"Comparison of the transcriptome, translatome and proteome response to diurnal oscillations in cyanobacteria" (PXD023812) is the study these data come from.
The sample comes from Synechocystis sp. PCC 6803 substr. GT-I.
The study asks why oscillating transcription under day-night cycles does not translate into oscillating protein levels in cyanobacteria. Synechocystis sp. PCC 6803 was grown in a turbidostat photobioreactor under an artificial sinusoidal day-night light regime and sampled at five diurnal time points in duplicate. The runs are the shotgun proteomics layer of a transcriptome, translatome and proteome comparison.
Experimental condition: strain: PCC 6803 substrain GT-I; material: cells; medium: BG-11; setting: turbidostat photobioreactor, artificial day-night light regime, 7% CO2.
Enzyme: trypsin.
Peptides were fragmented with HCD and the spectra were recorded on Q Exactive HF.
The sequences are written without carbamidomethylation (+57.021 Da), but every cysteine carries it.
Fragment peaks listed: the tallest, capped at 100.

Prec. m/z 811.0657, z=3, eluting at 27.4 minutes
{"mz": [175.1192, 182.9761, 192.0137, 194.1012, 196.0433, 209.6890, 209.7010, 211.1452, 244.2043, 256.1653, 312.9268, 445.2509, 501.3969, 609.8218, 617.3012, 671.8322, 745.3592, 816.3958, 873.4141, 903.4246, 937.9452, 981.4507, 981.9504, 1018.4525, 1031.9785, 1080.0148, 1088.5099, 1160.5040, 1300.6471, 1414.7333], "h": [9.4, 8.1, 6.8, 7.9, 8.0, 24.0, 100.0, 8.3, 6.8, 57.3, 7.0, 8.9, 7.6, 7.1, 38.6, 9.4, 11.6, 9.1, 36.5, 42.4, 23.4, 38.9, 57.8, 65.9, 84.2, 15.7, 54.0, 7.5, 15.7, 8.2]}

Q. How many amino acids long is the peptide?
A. 24 residues long.

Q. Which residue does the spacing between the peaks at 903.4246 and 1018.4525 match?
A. Between the peaks lies a gap of 115.0279, matching asparagine (N) with deamidation, for which the residue mass is 115.0269.

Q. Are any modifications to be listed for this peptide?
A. Yes. On the peptide: deamidation on N15.

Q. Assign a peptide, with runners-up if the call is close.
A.
1. AAILTSEGQRDSAIN[Deamidated]SAQGDAQAR - 99%

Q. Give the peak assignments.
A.
175.1192 → y1
445.2509 → y4
617.3012 → y6
745.3592 → y7
816.3958 → y8
903.4246 → y9
1018.4525 → y10
873.4141 → y17 2+
937.9452 → y18 2+
981.4507 → y19 2+
1031.9785 → y20 2+
1088.5099 → y21 2+
256.1653 → b3
1300.6471 → b13
1080.0148 → y21-NH3 2+
981.9504 → y19 2+ isotope